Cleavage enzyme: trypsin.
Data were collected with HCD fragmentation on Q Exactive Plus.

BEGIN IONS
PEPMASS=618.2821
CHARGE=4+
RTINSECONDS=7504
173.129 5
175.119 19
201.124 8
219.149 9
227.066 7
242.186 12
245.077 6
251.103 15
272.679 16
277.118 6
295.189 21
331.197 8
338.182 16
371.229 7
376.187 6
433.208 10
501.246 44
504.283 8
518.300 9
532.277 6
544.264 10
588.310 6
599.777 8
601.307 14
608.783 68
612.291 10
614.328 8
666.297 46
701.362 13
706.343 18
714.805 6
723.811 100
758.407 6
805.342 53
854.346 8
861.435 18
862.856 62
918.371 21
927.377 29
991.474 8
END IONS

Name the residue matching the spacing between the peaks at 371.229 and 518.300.
The spacing of 147.071 matches phenylalanine (F), whose residue mass is 147.068.

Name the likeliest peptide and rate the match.
  LKEFVEDYDDERDDSLYYR 0.99

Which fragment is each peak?
173.129,int SL-CO
175.119,y1
201.124,int SL
227.066,int ED-H2O
242.186,b2
245.077,int ED
277.118,int EF
338.182,y2
371.229,b3
376.187,int EFV
501.246,y3
504.283,int KEFV
518.300,b4
544.264,y8²⁺
599.777,y9-H2O²⁺
608.783,y9²⁺
614.328,y4
666.297,y10²⁺
701.362,y5
714.805,y11-H2O²⁺
723.811,y11²⁺
805.342,y12²⁺
854.346,y13-NH3²⁺
861.435,b7
862.856,y13²⁺
918.371,y14-H2O²⁺
927.377,y14²⁺

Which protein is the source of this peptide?
BcDNA.LD23634 (BcDNA.LD23634, Q9V3Y5), residues 495 to 513.